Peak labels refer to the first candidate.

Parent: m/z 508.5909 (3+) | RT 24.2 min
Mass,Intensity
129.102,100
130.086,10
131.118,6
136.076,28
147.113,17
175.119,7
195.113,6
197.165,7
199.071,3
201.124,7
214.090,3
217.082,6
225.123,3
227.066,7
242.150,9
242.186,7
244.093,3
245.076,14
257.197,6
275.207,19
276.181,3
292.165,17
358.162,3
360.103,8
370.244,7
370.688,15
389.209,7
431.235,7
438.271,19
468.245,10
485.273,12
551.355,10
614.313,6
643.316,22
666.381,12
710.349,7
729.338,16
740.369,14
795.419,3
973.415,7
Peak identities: 129.10 = y1-18, 130.09 = y1-17, 136.08 = imm Y, 147.11 = y1, 217.08 = int. DE-28, 227.07 = int. DE-18, 242.15 = int. LQ, 242.19 = b2, 244.09 = int. QD, 245.08 = int. DE, 257.20 = y2-18, 275.21 = y2, 276.18 = y4(2+), 292.17 = int. YK, 358.16 = int. EDL, 360.10 = int. DED, 370.24 = b3, 389.21 = y6-18(2+), 438.27 = y3, 468.25 = b4-17, 485.27 = b4, 551.36 = y4, 614.31 = b5, 666.38 = y5, 729.34 = b6, 795.42 = y6, 973.42 = b8
Top hit: KLQDEDEDLYKK - 0.99
Modifications: none
Chemical formula: C66H106N16O25
Cleavages seen: 10 of 11
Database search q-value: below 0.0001
Protein: Large ribosomal subunit protein uL18 (DPMN_151457, A0A9D4J6Z2)
Residues: 210-221
Organism: Dreissena polymorpha
Observed mass: 1522.751 Da

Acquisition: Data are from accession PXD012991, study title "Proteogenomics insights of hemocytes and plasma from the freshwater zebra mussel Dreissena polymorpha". This one is from Dreissena polymorpha. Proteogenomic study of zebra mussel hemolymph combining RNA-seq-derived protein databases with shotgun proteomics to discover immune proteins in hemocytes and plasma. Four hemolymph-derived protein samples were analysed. Protease for the digest: trypsin. Note that the instrument was Q Exactive.